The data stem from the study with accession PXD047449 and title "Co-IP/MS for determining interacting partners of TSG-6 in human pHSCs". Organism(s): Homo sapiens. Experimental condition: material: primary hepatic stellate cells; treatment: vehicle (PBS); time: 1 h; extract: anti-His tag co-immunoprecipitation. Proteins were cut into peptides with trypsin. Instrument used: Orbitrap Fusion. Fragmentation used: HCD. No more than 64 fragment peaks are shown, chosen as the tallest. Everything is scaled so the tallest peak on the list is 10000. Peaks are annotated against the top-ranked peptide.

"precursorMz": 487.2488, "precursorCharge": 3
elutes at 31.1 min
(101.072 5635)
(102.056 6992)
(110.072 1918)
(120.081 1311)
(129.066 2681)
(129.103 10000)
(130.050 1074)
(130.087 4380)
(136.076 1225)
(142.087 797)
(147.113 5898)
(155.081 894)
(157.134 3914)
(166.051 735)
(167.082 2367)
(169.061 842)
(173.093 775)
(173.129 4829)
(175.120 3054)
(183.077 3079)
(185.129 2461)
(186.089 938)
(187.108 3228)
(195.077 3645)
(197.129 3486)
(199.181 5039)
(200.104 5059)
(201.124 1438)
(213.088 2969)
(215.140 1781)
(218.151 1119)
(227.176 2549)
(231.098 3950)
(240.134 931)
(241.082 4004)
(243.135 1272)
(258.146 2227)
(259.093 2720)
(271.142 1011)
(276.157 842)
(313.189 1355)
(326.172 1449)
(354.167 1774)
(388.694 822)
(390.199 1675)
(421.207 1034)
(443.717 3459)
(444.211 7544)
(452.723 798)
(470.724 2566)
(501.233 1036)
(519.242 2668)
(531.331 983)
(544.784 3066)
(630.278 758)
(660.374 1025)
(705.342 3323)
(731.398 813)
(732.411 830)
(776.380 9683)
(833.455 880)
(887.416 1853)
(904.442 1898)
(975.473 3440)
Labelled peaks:
m/z 147.11: y(1) +K
m/z 276.16: y(2) +E
m/z 390.20: y(3) +N
m/z 519.24: y(4) +E
m/z 705.34: y(5) +K[Carboxymethyl]
m/z 776.38: y(6) +A
m/z 388.69: y(6) 2+
m/z 904.44: y(7) +Q
m/z 452.72: y(7) 2+
m/z 975.47: y(8) +A
m/z 544.78: y(9) 2+ +L
m/z 259.09: b(2) +EE
m/z 129.10: y(1)-H2O
m/z 130.09: y(1)-NH3
m/z 258.15: y(2)-H2O
m/z 501.23: y(4)-H2O
m/z 887.42: y(7)-NH3
m/z 443.72: y(7)-H2O 2+
m/z 444.21: y(7)-NH3 2+
m/z 241.08: b(2)-H2O
m/z 354.17: b(3)-H2O
m/z 102.06: a(1)
m/z 231.10: a(2)
m/z 157.13: int LA-CO
m/z 185.13: int LA
m/z 199.18: int IL-CO
m/z 200.10: int AQ
m/z 215.14: int EI-CO
m/z 227.18: int IL
m/z 243.14: int EI
m/z 271.14: int AQA
m/z 313.19: int LAQ
m/z 101.07: Q immonium
Top hit: EEILAQAK[Carboxymethyl]ENEK
Chance of being right: 0.75